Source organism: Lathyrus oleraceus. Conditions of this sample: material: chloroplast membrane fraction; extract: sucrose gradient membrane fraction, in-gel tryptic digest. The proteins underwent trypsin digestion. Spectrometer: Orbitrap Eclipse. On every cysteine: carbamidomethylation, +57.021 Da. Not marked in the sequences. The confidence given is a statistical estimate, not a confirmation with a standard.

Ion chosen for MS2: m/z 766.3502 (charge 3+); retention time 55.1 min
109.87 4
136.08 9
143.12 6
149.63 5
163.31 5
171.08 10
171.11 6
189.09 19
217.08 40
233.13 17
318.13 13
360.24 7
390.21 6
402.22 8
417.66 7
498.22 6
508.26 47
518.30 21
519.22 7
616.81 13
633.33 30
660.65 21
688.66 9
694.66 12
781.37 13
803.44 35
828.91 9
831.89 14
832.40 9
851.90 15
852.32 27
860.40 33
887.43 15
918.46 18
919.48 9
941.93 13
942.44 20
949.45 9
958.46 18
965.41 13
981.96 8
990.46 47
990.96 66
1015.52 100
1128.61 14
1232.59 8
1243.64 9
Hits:
1. TDTPYGTGGGM[+15.9949]DLPN[+0.9840]GLDASGRK, probability 99%
Theoretical neutral mass: 2296.0278 Da | Mass error: +0.4 ppm | Share of listed intensity explained: 68% | Protein: Photosystem II 10 kDa polypeptide, chloroplastic (KIW84_010153, A0A9D5BDU1) | Organism: Pisum sativum | Order taken from the database: T1-D2, G8-M11, D12-L13, G16-L17, A19-S20, G21-K23
Annotated peaks:
109.87 4 none
136.08 9 imm Y
143.12 6 none
149.63 5 none
163.31 5 none
171.08 10 none
171.11 6 none
189.09 19 a2
217.08 40 b2
233.13 17 none
318.13 13 b3
360.24 7 y3
390.21 6 none
402.22 8 y8^2
417.66 7 none
498.22 6 none
508.26 47 y10^2
518.30 21 y5
519.22 7 none
616.81 13 none
633.33 30 y6
660.65 21 y20^3
688.66 9 none
694.66 12 none
781.37 13 y16^2
803.44 35 y8
828.91 9 none
831.89 14 y17^2
832.40 9 none
851.90 15 none
852.32 27 none
860.40 33 y18^2
887.43 15 none
918.46 18 y9
919.48 9 none
941.93 13 y19^2
942.44 20 none
949.45 9 none
958.46 18 y20-64^2
965.41 13 none
981.96 8 none
990.46 47 y20^2
990.96 66 y20^2 iso1
1015.52 100 y10
1128.61 14 none
1232.59 8 none
1243.64 9 y12